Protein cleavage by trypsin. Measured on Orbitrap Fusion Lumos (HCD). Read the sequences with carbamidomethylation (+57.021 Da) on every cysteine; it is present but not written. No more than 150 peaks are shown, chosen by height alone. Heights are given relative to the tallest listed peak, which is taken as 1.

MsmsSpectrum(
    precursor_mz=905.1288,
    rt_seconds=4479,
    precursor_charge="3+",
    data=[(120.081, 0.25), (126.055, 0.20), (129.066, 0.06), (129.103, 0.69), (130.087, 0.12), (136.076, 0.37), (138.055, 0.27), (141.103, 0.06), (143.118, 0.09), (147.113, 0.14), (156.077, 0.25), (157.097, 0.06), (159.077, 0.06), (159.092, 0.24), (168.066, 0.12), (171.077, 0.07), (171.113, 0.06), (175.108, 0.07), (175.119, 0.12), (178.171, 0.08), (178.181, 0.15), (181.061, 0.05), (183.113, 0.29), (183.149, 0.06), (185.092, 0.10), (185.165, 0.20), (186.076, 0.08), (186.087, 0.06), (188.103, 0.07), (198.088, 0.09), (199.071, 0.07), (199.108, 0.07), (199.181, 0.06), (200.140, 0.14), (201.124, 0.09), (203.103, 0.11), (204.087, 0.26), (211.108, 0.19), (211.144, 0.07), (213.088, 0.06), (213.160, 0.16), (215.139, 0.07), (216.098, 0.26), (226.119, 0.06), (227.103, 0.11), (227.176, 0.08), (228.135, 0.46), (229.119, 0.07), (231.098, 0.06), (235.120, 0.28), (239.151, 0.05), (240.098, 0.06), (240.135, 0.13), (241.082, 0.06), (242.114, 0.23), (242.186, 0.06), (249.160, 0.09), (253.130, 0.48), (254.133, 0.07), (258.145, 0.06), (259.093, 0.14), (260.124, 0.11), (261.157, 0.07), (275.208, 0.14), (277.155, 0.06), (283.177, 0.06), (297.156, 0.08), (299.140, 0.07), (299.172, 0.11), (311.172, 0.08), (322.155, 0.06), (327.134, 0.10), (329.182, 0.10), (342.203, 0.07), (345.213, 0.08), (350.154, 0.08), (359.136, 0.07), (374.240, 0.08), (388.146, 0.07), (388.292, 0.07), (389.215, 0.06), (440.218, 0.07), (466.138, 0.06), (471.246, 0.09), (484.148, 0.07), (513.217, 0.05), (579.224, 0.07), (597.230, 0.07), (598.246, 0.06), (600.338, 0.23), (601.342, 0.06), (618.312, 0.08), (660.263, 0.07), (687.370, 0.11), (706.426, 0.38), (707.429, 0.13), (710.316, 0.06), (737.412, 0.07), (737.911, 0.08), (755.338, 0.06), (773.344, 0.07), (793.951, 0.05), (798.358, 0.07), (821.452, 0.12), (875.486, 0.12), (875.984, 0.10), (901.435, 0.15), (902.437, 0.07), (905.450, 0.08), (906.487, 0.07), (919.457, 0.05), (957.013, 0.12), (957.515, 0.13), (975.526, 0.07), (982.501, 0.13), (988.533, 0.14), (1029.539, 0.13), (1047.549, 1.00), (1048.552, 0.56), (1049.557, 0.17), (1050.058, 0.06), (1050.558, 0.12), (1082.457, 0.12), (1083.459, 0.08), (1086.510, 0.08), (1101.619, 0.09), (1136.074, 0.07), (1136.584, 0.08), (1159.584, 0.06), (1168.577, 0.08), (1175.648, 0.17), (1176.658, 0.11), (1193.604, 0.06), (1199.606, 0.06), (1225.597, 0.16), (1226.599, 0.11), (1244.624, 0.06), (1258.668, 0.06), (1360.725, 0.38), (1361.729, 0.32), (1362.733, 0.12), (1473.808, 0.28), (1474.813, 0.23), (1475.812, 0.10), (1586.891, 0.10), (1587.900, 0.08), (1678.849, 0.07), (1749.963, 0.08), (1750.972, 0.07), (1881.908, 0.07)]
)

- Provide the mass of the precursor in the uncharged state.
  2712.365 Da, from (m/z − 1.00728) × 3.

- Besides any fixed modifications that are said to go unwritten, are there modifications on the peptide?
  No modifications to list.

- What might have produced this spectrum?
  LNTNGDWYYILGQKPEDGGGFLKK
Confidence: 99%
Lower-ranked matches: none

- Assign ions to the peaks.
  147.113 = y1 +K, 275.208 = y2 +K, 388.292 = y3 +L, 706.426 = y7, 821.452 = y8 +D, 1047.549 = y10 +PE, 1175.648 = y11 +K, 1360.725 = y13 +GQ, 1473.808 = y14 +L, 737.412 = y14(2+), 1586.891 = y15 +I, 793.951 = y15(2+), 1749.963 = y16 +Y, 875.486 = y16(2+), 957.013 = y17(2+) +Y, 1136.074 = y20(2+) +GDW, 228.135 = b2 +LN, 329.182 = b3 +T, 129.103 = y1-H2O, 130.087 = y1-NH3, 1029.539 = y10-H2O, 211.108 = b2-NH3, 311.172 = b3-H2O, 598.246 = b6-NH3, 200.140 = a2, 299.172 = internal-LGQ, 359.136 = internal-GDW, 388.146 = internal-TNGD, 440.218 = internal-YYI, 513.217 = internal-WYY, 120.081 = F immonium, 136.076 = Y immonium, 159.092 = W immonium, 707.429 = y7+i, 737.911 = y14(2+)+i, 875.984 = y16(2+)+i, 957.515 = y17(2+)+i, 1048.552 = y10+i, 1049.557 = y10+2i, 1050.558 = y10+3i, 1136.584 = y20(2+)+i, 1176.658 = y11+i, 1361.729 = y13+i, 1362.733 = y13+2i, 1474.813 = y14+i, 1475.812 = y14+2i, 1587.900 = y15+i, 1750.972 = y16+i

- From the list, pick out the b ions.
  b2 and b3.

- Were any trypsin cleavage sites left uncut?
  1 found, after K23.

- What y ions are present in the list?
  y1, y2, y3, y7, y8, y10, y11, y13, y14, y15, y16, y17 and y20.